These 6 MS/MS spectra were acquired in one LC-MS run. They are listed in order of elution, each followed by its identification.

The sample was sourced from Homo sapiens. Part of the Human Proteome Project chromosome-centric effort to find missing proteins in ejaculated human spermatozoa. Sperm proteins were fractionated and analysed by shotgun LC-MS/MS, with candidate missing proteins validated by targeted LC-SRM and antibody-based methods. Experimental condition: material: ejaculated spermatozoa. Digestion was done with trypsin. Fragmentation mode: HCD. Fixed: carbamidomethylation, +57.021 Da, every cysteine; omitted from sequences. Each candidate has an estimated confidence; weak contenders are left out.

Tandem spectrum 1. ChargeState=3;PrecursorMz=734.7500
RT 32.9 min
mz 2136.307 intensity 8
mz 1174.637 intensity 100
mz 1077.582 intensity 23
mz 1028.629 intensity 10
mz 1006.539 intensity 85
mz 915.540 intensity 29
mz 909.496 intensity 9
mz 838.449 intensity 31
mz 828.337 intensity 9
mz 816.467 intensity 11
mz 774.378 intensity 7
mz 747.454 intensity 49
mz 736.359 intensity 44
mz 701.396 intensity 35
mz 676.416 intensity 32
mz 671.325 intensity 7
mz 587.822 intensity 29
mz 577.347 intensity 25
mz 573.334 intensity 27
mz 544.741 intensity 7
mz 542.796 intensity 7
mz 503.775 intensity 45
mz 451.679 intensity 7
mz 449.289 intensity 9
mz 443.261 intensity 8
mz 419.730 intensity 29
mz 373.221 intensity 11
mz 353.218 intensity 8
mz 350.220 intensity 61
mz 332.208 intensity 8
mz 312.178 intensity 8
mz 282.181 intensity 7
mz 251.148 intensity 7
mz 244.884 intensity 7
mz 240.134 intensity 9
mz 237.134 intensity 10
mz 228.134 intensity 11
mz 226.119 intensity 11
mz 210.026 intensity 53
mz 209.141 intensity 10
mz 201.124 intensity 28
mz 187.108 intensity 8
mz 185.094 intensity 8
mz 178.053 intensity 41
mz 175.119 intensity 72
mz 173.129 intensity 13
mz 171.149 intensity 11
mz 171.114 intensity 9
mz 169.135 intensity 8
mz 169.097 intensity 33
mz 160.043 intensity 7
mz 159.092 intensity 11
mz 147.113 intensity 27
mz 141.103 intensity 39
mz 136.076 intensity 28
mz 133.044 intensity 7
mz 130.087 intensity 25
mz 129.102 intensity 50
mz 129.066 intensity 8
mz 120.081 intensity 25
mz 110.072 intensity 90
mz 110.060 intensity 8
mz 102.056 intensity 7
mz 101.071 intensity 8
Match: VLHVQVAPALPAPAHQSLPTR (90%)
Peaks accounted for: 101.071 is imm(Q); 110.072 is imm(H); 141.103 is internal AP-CO; 169.097 is internal AP; 171.114 is internal VA; 173.129 is internal SL-CO; 175.119 is y1; 201.124 is internal SL; 209.141 is internal HV-CO; 228.134 is internal VQ; 237.134 is internal HV; 240.134 is internal APA; 282.181 is internal PAL; 332.208 is b3-H2O; 350.220 is b3; 353.218 is internal APAL; 373.221 is y3; 419.730 is y7²⁺; 449.289 is b4; 503.775 is y9²⁺; 573.334 is y5; 577.347 is b5; 587.822 is y11²⁺; 676.416 is b6; 701.396 is y6; 747.454 is b7; 838.449 is y7; 909.496 is y8; 915.540 is b9; 1006.539 is y9; 1028.629 is b10; 1077.582 is y10; 1174.637 is y11

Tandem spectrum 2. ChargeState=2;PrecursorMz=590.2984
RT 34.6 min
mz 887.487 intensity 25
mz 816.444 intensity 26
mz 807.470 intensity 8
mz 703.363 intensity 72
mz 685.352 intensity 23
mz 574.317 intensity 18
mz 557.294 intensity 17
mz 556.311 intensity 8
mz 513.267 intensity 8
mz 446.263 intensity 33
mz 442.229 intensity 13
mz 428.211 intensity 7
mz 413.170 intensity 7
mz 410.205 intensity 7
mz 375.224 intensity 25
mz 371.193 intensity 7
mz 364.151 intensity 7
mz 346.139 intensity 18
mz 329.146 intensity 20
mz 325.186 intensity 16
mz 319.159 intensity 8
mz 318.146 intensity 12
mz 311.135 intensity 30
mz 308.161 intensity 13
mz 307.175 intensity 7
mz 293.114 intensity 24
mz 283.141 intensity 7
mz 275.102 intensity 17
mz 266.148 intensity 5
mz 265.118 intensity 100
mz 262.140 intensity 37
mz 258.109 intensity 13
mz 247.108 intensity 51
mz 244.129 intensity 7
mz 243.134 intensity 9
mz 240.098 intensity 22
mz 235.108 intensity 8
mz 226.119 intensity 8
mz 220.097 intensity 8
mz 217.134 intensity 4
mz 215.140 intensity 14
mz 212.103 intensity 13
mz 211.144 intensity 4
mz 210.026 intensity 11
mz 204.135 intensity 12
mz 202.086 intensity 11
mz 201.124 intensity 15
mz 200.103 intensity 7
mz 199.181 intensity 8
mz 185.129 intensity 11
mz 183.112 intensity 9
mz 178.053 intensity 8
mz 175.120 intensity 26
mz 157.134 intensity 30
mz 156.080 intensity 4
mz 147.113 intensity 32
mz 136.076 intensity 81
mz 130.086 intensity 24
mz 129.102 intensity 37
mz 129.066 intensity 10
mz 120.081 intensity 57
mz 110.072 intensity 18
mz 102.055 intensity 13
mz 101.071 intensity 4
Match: EYAIEQALDK (99%)
Peaks accounted for: 101.071 is imm(Q); 102.055 is a1; 129.102 is y1-H2O; 130.086 is y1-NH3; 136.076 is imm(Y); 147.113 is y1; 157.134 is internal AI-CO; 185.129 is internal AI; 200.103 is internal QA; 215.140 is internal IE-CO; 235.108 is internal YA; 240.098 is internal EQ-H2O; 243.134 is internal IE; 244.129 is y2-H2O; 258.109 is internal EQ; 262.140 is y2; 265.118 is a2; 275.102 is b2-H2O; 293.114 is b2; 311.135 is internal EQA-H2O; 329.146 is internal EQA; 346.139 is b3-H2O; 364.151 is b3; 371.193 is internal IEQ; 375.224 is y3; 428.211 is internal QALD; 442.229 is internal AIEQ; 446.263 is y4; 556.311 is y5-H2O; 557.294 is y5-NH3; 574.317 is y5; 685.352 is y6-H2O; 703.363 is y6; 816.444 is y7; 887.487 is y8

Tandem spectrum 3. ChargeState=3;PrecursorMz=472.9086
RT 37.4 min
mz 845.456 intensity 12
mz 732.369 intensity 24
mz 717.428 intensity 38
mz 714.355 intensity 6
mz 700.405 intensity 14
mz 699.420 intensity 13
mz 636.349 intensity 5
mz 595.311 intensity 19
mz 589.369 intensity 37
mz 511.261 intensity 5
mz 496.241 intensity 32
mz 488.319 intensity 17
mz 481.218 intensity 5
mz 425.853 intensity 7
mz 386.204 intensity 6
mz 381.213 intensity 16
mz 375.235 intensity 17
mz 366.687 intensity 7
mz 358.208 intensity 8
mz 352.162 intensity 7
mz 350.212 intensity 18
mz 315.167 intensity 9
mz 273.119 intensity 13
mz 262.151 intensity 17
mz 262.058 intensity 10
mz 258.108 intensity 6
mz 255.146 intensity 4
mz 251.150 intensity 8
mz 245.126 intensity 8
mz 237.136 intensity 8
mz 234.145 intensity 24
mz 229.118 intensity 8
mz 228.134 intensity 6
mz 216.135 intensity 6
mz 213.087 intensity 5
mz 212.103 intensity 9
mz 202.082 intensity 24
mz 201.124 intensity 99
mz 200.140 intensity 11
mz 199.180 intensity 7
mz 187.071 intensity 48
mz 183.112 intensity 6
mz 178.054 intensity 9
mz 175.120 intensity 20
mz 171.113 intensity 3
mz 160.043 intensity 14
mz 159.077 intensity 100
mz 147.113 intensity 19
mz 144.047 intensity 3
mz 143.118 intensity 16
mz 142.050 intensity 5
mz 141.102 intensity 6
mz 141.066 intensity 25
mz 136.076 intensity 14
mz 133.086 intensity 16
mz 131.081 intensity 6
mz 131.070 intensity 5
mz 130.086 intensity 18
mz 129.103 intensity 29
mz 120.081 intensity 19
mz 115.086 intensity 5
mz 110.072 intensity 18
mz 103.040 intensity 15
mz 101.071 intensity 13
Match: DAASNLIHVN[Deamidated]FSK (99%)
Peaks accounted for: 110.072 is imm(H); 120.081 is imm(F); 129.103 is y1-H2O; 130.086 is y1-NH3; 147.113 is y1; 159.077 is a2; 187.071 is b2; 216.135 is y2-H2O; 234.145 is y2; 258.108 is b3; 273.119 is internal ASN; 315.167 is internal SNL; 352.162 is internal HVN[Deamidated]; 366.687 is y6²⁺; 381.213 is y3; 386.204 is internal ASNL; 496.241 is y4; 595.311 is y5; 714.355 is y6-H2O; 732.369 is y6; 845.456 is y7

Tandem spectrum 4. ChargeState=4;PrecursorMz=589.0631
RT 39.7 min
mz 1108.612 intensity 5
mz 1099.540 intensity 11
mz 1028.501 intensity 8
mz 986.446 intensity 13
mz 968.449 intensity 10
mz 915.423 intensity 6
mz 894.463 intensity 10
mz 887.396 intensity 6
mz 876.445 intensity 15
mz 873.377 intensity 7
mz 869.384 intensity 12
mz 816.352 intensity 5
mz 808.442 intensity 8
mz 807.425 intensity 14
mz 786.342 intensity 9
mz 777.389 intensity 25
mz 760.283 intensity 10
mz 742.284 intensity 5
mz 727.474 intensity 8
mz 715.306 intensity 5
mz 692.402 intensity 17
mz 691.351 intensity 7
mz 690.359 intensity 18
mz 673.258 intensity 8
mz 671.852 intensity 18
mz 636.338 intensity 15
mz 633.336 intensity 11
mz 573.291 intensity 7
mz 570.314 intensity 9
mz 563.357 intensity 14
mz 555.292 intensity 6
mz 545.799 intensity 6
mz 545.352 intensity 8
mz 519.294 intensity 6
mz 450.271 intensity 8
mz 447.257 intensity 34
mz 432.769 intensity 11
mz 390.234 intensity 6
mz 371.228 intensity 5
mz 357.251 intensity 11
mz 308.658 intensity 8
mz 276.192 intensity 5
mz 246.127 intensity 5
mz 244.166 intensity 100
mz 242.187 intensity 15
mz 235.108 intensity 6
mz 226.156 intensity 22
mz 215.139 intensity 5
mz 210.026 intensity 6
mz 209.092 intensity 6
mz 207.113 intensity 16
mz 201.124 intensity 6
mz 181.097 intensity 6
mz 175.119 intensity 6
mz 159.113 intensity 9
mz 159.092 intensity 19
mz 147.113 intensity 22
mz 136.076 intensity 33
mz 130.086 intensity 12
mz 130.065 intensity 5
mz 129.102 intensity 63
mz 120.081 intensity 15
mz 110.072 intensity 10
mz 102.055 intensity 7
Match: EPLKLEDSVAYEDHGITVLPK (90%)
Peaks accounted for: 102.055 is a1; 110.072 is imm(H); 129.102 is y1-H2O; 130.086 is y1-NH3; 136.076 is imm(Y); 147.113 is y1; 209.092 is b2-H2O; 226.156 is y2-H2O; 244.166 is y2; 357.251 is y3; 371.228 is internal KLE; 432.769 is y8²⁺; 450.271 is b4-H2O; 545.799 is y10-H2O²⁺; 563.357 is b5-H2O; 636.338 is y11²⁺; 671.852 is y12²⁺; 692.402 is b6-H2O; 727.474 is y7; 807.425 is b7-H2O; 894.463 is b8-H2O; 1108.612 is y10

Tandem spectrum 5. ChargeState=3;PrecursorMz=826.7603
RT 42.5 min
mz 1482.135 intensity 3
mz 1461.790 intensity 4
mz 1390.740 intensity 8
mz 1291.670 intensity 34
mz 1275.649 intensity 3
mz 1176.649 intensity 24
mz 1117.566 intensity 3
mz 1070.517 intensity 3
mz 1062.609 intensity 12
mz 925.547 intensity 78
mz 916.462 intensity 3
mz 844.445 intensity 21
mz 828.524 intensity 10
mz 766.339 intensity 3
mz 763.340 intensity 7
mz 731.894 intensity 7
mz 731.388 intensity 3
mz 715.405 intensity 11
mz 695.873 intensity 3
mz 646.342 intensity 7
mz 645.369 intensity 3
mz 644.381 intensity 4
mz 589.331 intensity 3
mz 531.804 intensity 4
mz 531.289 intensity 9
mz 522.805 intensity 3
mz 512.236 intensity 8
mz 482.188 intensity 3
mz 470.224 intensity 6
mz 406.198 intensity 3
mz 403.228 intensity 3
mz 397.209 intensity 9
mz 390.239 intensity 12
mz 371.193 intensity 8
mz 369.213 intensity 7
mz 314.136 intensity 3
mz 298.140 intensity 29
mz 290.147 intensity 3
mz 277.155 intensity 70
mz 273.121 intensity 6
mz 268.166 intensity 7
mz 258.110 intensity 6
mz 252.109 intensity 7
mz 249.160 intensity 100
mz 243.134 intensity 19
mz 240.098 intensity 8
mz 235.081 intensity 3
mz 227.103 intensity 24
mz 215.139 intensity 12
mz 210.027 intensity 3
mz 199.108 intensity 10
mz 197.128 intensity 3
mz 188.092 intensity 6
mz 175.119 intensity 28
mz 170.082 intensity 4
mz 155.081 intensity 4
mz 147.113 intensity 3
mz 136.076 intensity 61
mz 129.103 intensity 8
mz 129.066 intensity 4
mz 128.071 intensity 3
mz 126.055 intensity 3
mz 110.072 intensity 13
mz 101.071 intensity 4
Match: LYLEQGSPEAVDNHPLALQLDR (99%)
Peaks accounted for: 101.071 is imm(Q); 110.072 is imm(H); 136.076 is imm(Y); 175.119 is y1; 199.108 is internal PE-CO; 215.139 is internal LE-CO; 227.103 is internal PE; 240.098 is internal EQ-H2O; 243.134 is internal LE; 249.160 is a2; 252.109 is internal NH; 258.110 is internal EQ; 273.121 is y2-NH3; 277.155 is b2; 290.147 is y2; 298.140 is internal PEA; 314.136 is internal SPE; 371.193 is internal LEQ; 390.239 is b3; 397.209 is internal PEAV; 403.228 is y3; 406.198 is internal YLE; 512.236 is internal PEAVD; 522.805 is y9-H2O²⁺; 531.289 is y4; 531.804 is y9²⁺; 644.381 is y5; 646.342 is y11²⁺; 695.873 is y12²⁺; 715.405 is y6; 731.388 is y13²⁺; 844.445 is y15²⁺; 916.462 is y17²⁺; 925.547 is y8; 1062.609 is y9; 1070.517 is b10-H2O; 1176.649 is y10; 1291.670 is y11; 1390.740 is y12; 1461.790 is y13

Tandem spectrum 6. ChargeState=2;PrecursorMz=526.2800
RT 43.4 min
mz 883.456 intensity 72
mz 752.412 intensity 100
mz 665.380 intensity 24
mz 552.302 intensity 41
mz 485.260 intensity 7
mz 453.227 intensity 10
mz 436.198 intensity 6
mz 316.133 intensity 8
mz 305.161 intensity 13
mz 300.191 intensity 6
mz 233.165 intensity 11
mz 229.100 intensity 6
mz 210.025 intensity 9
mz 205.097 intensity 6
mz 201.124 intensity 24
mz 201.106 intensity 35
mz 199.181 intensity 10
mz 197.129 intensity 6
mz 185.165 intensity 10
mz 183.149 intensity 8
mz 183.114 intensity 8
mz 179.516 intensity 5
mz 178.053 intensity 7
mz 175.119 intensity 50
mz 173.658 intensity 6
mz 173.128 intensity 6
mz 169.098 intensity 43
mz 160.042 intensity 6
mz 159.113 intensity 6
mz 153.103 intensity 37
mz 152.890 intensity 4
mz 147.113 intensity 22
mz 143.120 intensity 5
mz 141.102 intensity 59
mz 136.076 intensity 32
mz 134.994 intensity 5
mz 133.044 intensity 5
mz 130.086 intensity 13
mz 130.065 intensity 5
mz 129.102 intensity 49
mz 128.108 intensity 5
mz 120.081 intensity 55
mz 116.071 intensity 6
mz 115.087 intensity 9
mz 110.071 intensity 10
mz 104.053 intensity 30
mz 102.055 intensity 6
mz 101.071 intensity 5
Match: APMSLVMFR (90%)
Peaks accounted for: 104.053 is imm(M); 120.081 is imm(F); 141.102 is a2; 169.098 is b2; 173.128 is internal SL-CO; 175.119 is y1; 183.114 is internal SL-H2O; 201.106 is internal PM-CO; 201.124 is internal SL; 229.100 is internal PM; 300.191 is internal SLV; 305.161 is y2-NH3; 316.133 is internal PMS; 436.198 is y3-NH3; 453.227 is y3; 552.302 is y4; 665.380 is y5; 752.412 is y6; 883.456 is y7